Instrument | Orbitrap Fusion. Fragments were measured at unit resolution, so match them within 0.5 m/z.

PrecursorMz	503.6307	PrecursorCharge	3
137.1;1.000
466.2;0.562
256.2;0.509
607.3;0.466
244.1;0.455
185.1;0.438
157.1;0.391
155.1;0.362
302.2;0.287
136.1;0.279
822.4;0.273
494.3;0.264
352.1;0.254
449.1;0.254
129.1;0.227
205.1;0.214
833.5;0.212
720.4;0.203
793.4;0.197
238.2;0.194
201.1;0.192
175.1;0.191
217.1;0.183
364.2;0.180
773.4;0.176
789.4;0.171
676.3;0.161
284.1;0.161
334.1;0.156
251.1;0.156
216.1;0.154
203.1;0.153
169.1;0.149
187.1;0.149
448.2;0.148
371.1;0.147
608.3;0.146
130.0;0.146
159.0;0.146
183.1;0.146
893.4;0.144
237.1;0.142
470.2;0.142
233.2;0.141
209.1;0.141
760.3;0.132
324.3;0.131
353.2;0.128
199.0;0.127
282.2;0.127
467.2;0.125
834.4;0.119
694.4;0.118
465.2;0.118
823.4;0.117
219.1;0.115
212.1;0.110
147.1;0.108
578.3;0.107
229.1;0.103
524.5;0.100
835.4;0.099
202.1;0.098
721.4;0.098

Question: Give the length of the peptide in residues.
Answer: 13 residues long.

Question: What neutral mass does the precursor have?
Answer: 1507.870 Da, calculated as (m/z − 1.00728) × 3.

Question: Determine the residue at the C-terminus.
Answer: Residue: lysine (K).

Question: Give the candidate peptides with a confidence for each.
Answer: K[Label:13C(6)15N(2)]QSNPLLIHVDTK[Label:13C(6)15N(2)], probability 99%

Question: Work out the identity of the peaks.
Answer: y1-H2O (137.1) | b4 (466.2) | y2 (256.2) | y5 (607.3) | y1 (155.1) | y7 (833.5) | y6 (720.4) | b7 (789.4) | b6 (676.3) | b3-H2O (334.1) | b4-H2O (448.2) | y3 (371.1) | y5 iso1 (608.3) | a2 (237.1) | y4 (470.2) | b5++ (282.2) | b4 iso1 (467.2) | y7 iso1 (834.4) | y6 iso1 (721.4)

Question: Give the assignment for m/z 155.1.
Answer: The peak at m/z 155.1 is y1: the last residue (K), charge 1+.

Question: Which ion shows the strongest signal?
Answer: The ion observed at m/z 137.1 is y1-H2O. It represents the last residue (K), charge 1+ after loss of water.

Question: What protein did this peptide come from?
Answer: Prolyl endopeptidase (PREP, P48147), residues 665 to 677.

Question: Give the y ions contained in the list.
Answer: y1, y2, y3, y4, y5, y6 and y7.